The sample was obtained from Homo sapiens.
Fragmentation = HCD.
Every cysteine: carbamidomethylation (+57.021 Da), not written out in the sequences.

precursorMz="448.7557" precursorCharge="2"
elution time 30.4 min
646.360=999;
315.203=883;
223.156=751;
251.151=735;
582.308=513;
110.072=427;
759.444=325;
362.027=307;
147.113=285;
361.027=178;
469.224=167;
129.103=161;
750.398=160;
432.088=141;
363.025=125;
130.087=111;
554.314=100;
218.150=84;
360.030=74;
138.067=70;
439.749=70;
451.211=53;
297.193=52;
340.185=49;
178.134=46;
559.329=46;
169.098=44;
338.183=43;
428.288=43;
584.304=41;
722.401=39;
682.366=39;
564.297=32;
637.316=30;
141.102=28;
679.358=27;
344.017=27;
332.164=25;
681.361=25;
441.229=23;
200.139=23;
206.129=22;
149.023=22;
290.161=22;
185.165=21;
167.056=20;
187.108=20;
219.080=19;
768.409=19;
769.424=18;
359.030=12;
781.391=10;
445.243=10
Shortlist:
#1 HISMIPAK | 99%
PTMs: none; Elemental formula: C40H69N11O10S; Precursor mass error: +2.1 ppm; Protein: Zinc phosphodiesterase ELAC protein 2 (ELAC2, Q9BQ52); Location: 601-608; Protein's organism: Homo sapiens; Precursor neutral mass: 895.497 Da; Order not shown by the fragments: none
Assigned peaks: 110.072 -> imm H | 129.103 -> y1-H2O | 130.087 -> y1-NH3 | 141.102 -> internal-PA-CO | 147.113 -> y1 | 169.098 -> internal-PA | 200.139 -> y2-H2O | 218.150 -> y2 | 219.080 -> internal-SM | 223.156 -> a2 | 251.151 -> b2 | 297.193 -> y3-H2O | 315.203 -> y3 | 332.164 -> internal-ISM | 338.183 -> b3 | 340.185 -> b6²⁺ | 428.288 -> y4 | 439.749 -> parent-H2O²⁺ | 441.229 -> a4 | 451.211 -> b4-H2O | 469.224 -> b4 | 554.314 -> a5 | 559.329 -> y5 | 564.297 -> b5-H2O | 582.308 -> b5 | 646.360 -> y6 | 679.358 -> b6 | 722.401 -> a7 | 750.398 -> b7 | 759.444 -> y7